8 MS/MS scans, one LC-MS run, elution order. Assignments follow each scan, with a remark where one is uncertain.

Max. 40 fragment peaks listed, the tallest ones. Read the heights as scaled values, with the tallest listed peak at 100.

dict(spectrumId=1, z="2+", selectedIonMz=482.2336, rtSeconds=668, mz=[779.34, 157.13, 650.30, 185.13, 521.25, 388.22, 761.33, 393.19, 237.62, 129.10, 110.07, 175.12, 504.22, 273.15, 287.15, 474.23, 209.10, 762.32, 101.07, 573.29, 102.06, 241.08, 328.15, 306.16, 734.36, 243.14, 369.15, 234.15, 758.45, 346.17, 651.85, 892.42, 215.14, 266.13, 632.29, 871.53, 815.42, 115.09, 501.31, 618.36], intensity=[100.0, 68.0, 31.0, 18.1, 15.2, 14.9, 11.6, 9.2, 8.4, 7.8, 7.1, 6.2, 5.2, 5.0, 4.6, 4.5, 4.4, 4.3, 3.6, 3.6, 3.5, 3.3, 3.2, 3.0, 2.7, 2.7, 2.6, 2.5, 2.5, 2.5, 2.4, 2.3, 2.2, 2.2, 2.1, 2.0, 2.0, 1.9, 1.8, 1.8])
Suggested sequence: AIEEQSMR
Confidence: 0.99
Formula: C38H66N12O15S
Precursor error: +3.6 ppm
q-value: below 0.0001
Peaks accounted for: [(779.34, "y6"), (157.13, "a2"), (650.30, "y5"), (185.13, "b2"), (521.25, "y4"), (761.33, "y6-18"), (393.19, "y3"), (175.12, "y1"), (504.22, "y4-17"), (762.32, "y6-17"), (101.07, "immonium Q"), (102.06, "immonium E"), (306.16, "y2"), (243.14, "internal-IE"), (892.42, "y7"), (215.14, "internal-IE-28"), (632.29, "y5-18")]

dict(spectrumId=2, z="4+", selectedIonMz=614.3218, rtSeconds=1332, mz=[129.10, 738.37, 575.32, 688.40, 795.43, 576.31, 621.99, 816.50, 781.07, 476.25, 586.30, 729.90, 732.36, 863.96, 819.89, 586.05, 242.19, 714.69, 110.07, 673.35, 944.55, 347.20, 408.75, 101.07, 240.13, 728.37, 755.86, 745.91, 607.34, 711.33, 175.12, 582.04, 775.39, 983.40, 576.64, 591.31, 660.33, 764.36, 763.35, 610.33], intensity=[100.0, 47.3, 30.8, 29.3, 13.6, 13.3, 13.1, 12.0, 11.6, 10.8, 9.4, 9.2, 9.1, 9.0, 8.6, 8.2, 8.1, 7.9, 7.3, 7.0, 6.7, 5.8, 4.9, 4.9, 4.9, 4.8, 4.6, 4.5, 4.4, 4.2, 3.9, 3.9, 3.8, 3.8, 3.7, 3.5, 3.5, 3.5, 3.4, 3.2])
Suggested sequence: LKAYDHHMLDQSAQKIVETAR
Confidence: 0.99
Formula: C106H172N32O33S
Precursor error: +3.9 ppm
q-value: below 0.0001
Peaks accounted for: [(738.37, "y19^3"), (575.32, "y5"), (688.40, "y6"), (795.43, "y14^2"), (576.31, "y15^3"), (621.99, "y16^3"), (816.50, "y7"), (781.07, "y20^3"), (476.25, "y4"), (586.30, "y20^4 isotope"), (729.90, "y13^2"), (863.96, "y15^2"), (819.89, "b14^2"), (586.05, "y20^4"), (242.19, "b2"), (714.69, "y18^3"), (110.07, "immonium H"), (673.35, "y12^2"), (944.55, "y8"), (347.20, "y3"), (408.75, "y7^2"), (101.07, "immonium Q"), (728.37, "b6"), (755.86, "b13^2"), (607.34, "y11-17^2"), (175.12, "y1"), (591.31, "b5")]

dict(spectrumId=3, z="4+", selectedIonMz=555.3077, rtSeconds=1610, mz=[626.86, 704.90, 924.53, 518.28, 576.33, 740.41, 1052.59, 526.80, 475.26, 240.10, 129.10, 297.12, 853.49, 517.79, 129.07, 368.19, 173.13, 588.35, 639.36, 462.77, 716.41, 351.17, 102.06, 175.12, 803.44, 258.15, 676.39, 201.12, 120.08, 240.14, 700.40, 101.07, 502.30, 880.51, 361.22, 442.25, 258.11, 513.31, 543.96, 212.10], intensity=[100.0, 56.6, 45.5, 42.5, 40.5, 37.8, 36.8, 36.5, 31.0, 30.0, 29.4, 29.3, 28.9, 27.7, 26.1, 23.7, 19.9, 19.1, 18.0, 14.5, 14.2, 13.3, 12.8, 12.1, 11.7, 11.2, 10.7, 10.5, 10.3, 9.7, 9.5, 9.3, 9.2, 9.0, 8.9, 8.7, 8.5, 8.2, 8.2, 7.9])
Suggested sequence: RVAGTDKILAFDGASGALNVSR
Confidence: 0.90
Formula: C95H160N30O31
Precursor error: +6.8 ppm
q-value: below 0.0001
Peaks accounted for: [(475.26, "y4"), (588.35, "y5"), (716.41, "y7"), (175.12, "y1"), (803.44, "y8"), (120.08, "b2-17^2"), (361.22, "y3"), (513.31, "b10^2")]
Apparently also in the isolation window: EQGVTVQALTHEVVR (3+), giving b2 258.11, y4 502.30, y5 639.36, y6 740.41, y7 853.49, y8 924.53, y9 1052.59

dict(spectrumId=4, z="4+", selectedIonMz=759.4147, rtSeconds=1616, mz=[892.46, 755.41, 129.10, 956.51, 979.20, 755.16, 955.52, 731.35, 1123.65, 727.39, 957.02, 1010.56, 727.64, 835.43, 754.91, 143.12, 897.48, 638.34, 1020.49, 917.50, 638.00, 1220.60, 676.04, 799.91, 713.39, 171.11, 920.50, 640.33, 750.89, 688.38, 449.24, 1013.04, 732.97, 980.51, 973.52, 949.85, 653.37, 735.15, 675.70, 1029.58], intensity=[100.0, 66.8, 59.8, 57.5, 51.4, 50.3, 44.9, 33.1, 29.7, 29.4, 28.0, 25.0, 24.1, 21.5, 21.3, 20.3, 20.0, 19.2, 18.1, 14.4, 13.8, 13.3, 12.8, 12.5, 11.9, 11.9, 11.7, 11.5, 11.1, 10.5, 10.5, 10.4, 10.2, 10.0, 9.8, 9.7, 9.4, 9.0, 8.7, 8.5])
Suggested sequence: VADNVRIEILKNAVAQVRPREEEEEK
Confidence: 0.90
Formula: C129H220N40O44
Precursor error: +3.0 ppm
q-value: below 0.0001
Peaks accounted for: [(892.46, "y15^2"), (755.41, "parent-17^4 isotope"), (129.10, "y1-18"), (956.51, "y16^2"), (979.20, "y25^3"), (755.16, "parent-17^4"), (955.52, "y24^3"), (1123.65, "b10"), (1010.56, "b9"), (835.43, "y14^2"), (754.91, "parent-18^4"), (143.12, "a2"), (897.48, "b8"), (638.34, "b6-17"), (638.00, "y16^3"), (676.04, "y17^3 isotope"), (799.91, "y13^2"), (713.39, "y18^3"), (171.11, "b2"), (920.50, "b24^3"), (449.24, "b8^2"), (1013.04, "y17^2"), (675.70, "y17^3")]

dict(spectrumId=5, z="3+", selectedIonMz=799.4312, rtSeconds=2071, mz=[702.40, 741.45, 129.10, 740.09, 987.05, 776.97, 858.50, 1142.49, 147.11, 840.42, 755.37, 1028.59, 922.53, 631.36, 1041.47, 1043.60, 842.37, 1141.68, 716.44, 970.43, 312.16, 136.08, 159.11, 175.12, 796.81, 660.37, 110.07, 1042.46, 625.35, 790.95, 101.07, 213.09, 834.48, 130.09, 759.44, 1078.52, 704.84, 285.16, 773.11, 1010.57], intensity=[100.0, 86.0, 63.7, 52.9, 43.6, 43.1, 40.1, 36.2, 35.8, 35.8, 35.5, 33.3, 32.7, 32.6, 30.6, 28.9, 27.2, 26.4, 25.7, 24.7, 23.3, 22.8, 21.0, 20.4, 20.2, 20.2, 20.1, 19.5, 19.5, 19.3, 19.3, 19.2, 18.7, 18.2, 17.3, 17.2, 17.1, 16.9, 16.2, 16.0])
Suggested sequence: VKVELFPGGTLLTAQNM[Oxidation]YDGVK
Confidence: 0.90
Formula: C108H174N26O33S
Precursor error: +10.9 ppm
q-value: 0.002
Peaks accounted for: [(129.10, "y1-18"), (147.11, "y1"), (755.37, "y14-17^2"), (1028.59, "b10"), (1041.47, "y9"), (842.37, "y7"), (1141.68, "b11"), (716.44, "b6"), (970.43, "y8"), (136.08, "immonium Y"), (101.07, "immonium Q"), (130.09, "y1-17"), (1078.52, "y10-64"), (1010.57, "b10-18")]

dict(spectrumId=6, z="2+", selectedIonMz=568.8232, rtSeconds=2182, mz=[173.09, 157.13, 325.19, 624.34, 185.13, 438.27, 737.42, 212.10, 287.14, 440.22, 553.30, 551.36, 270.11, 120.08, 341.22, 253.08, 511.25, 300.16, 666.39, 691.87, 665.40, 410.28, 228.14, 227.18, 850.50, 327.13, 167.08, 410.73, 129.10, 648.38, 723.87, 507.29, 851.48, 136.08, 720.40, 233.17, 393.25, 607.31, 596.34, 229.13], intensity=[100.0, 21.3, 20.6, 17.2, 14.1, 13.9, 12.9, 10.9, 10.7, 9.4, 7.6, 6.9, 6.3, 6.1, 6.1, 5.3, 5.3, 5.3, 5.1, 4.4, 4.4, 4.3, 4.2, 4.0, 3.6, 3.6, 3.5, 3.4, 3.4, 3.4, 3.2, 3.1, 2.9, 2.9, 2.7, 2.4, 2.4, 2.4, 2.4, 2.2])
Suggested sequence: TAINLYEKGK
Confidence: 0.60
Lower-ranked matches: TANILYEKGK (confidence 0.30)
These differ by one swap of neighbours.
Peaks accounted for for the leading candidate: [(173.09, "b2"), (624.34, "y5"), (737.42, "y6"), (341.22, "internal-INL"), (129.10, "y1-18"), (136.08, "immonium Y"), (720.40, "y6-17"), (607.31, "y5-17")]

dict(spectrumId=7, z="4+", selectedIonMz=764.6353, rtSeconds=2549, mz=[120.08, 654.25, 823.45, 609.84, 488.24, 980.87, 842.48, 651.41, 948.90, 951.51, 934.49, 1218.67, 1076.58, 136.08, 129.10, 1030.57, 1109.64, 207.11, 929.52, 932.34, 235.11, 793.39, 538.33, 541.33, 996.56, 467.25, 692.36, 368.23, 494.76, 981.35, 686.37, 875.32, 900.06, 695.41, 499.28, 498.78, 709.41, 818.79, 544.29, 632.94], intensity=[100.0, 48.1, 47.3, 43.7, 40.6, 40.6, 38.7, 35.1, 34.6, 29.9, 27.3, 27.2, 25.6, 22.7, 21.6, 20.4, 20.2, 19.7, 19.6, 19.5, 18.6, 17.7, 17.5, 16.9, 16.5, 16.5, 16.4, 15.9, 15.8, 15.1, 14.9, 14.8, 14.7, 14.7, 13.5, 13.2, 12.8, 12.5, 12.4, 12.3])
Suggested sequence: AGPSTPVEVLGFSEVPHAGDQFFVVPDEK
Confidence: 0.60
Peaks accounted for: [(120.08, "immonium F"), (488.24, "y4"), (951.51, "b10"), (129.10, "y1-18"), (793.39, "y14^2"), (538.33, "internal-PVEVL"), (686.37, "y6")]

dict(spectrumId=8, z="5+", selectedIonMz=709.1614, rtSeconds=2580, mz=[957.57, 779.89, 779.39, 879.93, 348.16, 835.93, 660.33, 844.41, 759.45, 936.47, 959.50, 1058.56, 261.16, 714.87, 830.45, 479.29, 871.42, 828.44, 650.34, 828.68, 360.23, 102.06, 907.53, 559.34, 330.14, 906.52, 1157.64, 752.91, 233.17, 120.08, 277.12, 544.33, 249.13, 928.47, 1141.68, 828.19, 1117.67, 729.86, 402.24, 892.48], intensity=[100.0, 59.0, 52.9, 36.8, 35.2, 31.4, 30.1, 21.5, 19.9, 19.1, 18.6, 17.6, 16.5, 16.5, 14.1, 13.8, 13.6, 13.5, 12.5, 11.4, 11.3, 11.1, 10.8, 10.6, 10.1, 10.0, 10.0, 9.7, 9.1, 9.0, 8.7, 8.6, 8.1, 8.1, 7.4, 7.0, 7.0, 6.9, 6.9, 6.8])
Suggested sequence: IREAKGDLMDAVEEILAETNRENANVGNSPSAK
Confidence: 0.90
Formula: C146H245N45O55S
Precursor error: +6.4 ppm
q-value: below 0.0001
Peaks accounted for: [(779.89, "y15^2"), (779.39, "b14^2"), (879.93, "y17^2"), (835.93, "b15^2"), (660.33, "y7"), (844.41, "y16^2"), (936.47, "y18^2"), (714.87, "b13^2"), (871.42, "y17-17^2"), (650.34, "b12^2"), (102.06, "immonium E"), (928.47, "b25^3"), (402.24, "y4"), (892.48, "b16^2")]

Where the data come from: organism=Desulfofundulus sp. TPOSR. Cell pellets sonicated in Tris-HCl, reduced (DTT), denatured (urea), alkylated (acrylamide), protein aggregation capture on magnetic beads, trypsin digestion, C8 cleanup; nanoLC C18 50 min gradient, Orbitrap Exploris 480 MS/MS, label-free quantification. Conditions of this sample: strain: TPOSR (DSM 110707); genome: GCF_011393055.1; material: cells; treatment: lactate (20 mM) as electron donor; time: mid-exponential phase. Proteolysis was carried out with trypsin. Fragmentation was carried out by HCD, with Orbitrap Exploris 480 as the instrument.